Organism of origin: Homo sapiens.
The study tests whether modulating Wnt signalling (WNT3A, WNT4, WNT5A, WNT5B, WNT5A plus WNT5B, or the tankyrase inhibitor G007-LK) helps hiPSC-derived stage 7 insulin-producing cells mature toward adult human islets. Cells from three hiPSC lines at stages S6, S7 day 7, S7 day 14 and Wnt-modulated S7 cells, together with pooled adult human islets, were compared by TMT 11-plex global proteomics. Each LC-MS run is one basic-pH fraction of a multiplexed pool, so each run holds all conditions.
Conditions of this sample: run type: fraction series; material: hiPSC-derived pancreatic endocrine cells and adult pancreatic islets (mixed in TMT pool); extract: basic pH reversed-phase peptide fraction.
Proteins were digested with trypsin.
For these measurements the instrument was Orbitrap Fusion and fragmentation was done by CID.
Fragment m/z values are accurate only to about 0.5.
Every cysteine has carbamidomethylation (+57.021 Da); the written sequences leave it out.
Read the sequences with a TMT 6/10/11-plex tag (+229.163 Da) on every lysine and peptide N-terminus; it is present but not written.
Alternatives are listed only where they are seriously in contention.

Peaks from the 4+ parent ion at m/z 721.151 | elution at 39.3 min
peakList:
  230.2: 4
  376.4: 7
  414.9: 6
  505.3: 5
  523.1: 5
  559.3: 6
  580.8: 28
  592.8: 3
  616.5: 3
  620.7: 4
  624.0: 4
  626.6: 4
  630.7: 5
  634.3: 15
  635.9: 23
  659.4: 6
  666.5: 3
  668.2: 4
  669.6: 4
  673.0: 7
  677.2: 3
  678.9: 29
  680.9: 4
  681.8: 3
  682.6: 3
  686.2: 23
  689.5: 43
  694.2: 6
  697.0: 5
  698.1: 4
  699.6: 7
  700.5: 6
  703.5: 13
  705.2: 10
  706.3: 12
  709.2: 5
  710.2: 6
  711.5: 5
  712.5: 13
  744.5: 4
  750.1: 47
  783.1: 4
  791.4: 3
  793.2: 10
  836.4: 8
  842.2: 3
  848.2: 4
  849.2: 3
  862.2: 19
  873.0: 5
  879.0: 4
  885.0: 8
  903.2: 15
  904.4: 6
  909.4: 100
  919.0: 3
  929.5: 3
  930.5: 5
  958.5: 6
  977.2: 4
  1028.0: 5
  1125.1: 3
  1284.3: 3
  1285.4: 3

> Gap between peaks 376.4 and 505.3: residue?
The spacing comes out at 128.9. That corresponds to glutamate (E), residue mass 129.0.

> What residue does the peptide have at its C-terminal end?
The residue is lysine (K).

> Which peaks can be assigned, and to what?
750.1 = b(14)³⁺, 678.9 = b(12)³⁺, 580.8 = b(6)²⁺, 635.9 = b(11)³⁺, 862.2 = y(11)²⁺, 634.3 = y(3), 793.2 = b(15)³⁺, 836.4 = b(16)³⁺, 376.4 = y(1), 659.4 = b(8)²⁺, 505.3 = y(2), 783.1 = y(9)²⁺, 682.6 = b(2)-H2O

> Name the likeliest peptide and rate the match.
KLQSEDSAKTEEVDEEK [near certain, 99%]

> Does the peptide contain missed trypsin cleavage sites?
Yes: after K1 and K9 (2 in all).

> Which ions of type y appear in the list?
y1, y2, y3, y9 and y11.

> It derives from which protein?
Tyrosine-protein kinase BAZ1B (BAZ1B, Q9UIG0), residues 1121 to 1137.